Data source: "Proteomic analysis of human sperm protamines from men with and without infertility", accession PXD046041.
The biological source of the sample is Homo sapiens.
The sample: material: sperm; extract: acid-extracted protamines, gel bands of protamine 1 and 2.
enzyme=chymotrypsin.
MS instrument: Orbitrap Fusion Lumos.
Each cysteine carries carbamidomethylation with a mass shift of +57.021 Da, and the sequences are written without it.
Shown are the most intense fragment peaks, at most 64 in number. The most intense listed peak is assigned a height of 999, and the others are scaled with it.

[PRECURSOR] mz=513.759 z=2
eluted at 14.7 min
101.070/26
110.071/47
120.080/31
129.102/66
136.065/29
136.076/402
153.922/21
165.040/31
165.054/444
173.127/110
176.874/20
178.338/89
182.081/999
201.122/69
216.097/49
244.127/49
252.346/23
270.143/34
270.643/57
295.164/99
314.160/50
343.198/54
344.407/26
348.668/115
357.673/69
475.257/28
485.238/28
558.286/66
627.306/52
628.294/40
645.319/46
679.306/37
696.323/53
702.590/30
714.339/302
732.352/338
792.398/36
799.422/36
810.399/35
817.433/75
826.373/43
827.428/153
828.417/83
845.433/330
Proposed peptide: KDVSQSSIY 0.99
Formula: C44H71N11O17 | Matched intensity: 70% | Bonds covered: 6 of 8 | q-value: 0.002 | Protein: Semenogelin-1 (SEMG1, P04279) | Protein positions: 307-315 | Cleavage: one end was not made by the enzyme | Order not shown by the fragments: K1-D2, S4-Q5
What each peak is: y1 at 182.081, y2 at 295.164, b2 at 244.127, b3 at 343.198, b5 at 558.286, b6 at 645.319, b7 at 732.352, b8 at 845.433, b5-H2O++ at 270.643, b6-H2O at 627.306, b6-NH3 at 628.294, b6-H2O++ at 314.160, b7-H2O at 714.339, b7-H2O++ at 357.673, b8-H2O at 827.428, internal-SI-CO at 173.127, internal-SI at 201.122, internal-SQ at 216.097, Q immonium at 101.070, Y immonium at 136.076